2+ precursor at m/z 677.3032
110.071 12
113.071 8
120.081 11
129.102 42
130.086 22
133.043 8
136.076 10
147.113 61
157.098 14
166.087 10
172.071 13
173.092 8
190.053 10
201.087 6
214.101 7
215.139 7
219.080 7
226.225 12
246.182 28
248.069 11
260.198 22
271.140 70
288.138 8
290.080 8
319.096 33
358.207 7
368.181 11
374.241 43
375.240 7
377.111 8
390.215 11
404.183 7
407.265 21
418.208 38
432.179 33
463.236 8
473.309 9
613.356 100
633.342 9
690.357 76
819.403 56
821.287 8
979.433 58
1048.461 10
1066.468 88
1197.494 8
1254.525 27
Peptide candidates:
1) VGMSC(+57.02)EGC(+57.02)VGAVK | 99%
Formula: C53H92N16O19S3; Calculated mass: 1352.5887 Da; Mass error: +2.3 ppm; Bonds covered: 11 of 12; Order not fixed by the main ion series: G10-A11
Peak annotations:
ion	m/z
y1	147.11
y2	246.18
y4	374.24
y5	473.31
y6	633.34
y7	690.36
y8	819.40
y9	979.43
y10	1066.47
y12	1254.53
b2	157.10
b3	288.14
y1-NH3	130.09
y10-H2O	1048.46
a2	129.10
int MS	219.08
int SC(+57.02)	248.07
int C(+57.02)E	290.08
int SC(+57.02)E	377.11
C(cam) immonium	133.04

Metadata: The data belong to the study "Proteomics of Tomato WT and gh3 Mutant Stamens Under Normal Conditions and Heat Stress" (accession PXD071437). The specimen is from Solanum lycopersicum. Proteomes of tomato Micro-Tom wild type and gh3 mutant stamens are compared. Stamens from 10 mm buds were sampled under normal conditions and after 5 days of heat stress. The design tests genotype and heat effects. Digestion: trypsin. Measured on Q Exactive.